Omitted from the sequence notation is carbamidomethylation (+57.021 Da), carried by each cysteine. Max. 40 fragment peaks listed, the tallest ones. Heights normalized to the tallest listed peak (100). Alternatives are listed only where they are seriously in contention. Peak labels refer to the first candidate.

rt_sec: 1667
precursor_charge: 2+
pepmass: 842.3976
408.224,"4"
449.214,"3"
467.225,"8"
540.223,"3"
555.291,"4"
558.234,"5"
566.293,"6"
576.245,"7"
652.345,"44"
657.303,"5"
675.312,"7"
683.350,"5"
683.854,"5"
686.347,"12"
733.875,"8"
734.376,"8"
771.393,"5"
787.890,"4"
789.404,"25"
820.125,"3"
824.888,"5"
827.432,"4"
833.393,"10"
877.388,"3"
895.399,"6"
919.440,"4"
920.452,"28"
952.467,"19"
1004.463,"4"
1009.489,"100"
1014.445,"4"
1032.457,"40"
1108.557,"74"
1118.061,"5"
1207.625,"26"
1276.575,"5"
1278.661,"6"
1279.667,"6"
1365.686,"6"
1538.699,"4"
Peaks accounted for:
y4	408.224
y5	555.291
y6	652.345
y7	789.404
y8	952.467
y9	1009.489
y10	1108.557
y11	1207.625
y12	1278.661
y13	1365.686
y13++	683.350
y14++	733.875
b6	576.245
b7	675.312
b9	895.399
b10	1032.457
b12	1276.575
b6-H2O	558.234
b7-H2O	657.303
b9-H2O	877.388
b10-H2O	1014.445
a10	1004.463
parent-H2O++	833.393
y13++ 13C	683.854
y14++ 13C	734.376
y12 13C	1279.667
Leading candidate: GCTSAVVGYHPFGGFK [0.99]
Mods: only the fixed ones
Mass error: -4.1 ppm
Matched intensity: 82%
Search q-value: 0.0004
Source protein: 1-pyrroline-5-carboxylate dehydrogenase (rocA, P63939)
Measured neutral mass: 1682.781 Da
Order taken from the database: G1-C2, G13-K16

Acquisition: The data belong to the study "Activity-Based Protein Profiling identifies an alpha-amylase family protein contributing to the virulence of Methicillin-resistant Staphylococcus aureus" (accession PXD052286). Taxonomy: Staphylococcus aureus. Experimental condition: strain: USA300 JE2; material: cells; medium: tryptic soy agar with 100 mM MgCl2; time: 24 h growth; extract: streptavidin enrichment of probe-labelled proteins. Enzyme: trypsin. Acquisition details: instrument LTQ Orbitrap, fragmentation CID.